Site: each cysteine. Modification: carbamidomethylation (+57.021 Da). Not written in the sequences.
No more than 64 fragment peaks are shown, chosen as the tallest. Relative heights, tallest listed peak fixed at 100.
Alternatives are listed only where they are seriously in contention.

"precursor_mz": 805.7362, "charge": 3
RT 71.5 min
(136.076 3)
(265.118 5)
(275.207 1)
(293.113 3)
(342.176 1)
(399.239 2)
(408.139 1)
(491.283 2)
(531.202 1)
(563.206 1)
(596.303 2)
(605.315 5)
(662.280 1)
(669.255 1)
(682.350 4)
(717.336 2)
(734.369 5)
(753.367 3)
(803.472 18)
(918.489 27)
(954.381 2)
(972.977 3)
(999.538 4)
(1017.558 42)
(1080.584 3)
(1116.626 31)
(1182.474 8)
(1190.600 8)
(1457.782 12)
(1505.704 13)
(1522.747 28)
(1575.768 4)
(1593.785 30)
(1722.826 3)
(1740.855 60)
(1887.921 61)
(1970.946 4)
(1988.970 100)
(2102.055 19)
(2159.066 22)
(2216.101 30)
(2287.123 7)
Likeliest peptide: GAAGGLTFFAPSEERLESGLYSR (0.99)
Formula: C107H163N29O35
Calculated mass: 2414.1866 Da
Matched intensity: 66%
Bond coverage: 12 of 22
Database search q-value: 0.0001
Species: Chlamydomonas reinhardtii
Residues the ladder does not order: G1-A2, P11-E13, R15-E17, S18-R23
Peak annotations: imm. Y at 136.076; y10-H2O 2+ at 596.303; y10 2+ at 605.315; y6 at 682.350; y13-NH3 2+ at 753.367; y9 at 1080.584; y13 at 1522.747; y14-H2O at 1575.768; y14 at 1593.785; y15 at 1740.855; y16 at 1887.921; y17-H2O at 1970.946; y17 at 1988.970; y18 at 2102.055; y19 at 2159.066; y20 at 2216.101; y21 at 2287.123
Likely co-fragmented peptide: YEDNFDAVNNLVVIAQDTDKK [z=3] - y2 at 275.207; b2 at 293.113; b3 at 408.139; y4 at 491.283; b5 at 669.255; y6 at 734.369; y8 at 918.489; b8 at 954.381; y9 at 1017.558; y10 at 1116.626; b10 at 1182.474

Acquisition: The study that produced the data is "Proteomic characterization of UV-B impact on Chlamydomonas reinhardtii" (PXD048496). Source organism: Chlamydomonas reinhardtii. Conditions of this sample: material: cells, membrane-enriched pellet; treatment: UV-B; time: 16 h; medium: High Salt Medium. Proteins were digested with trypsin. Instrument = Q Exactive HF.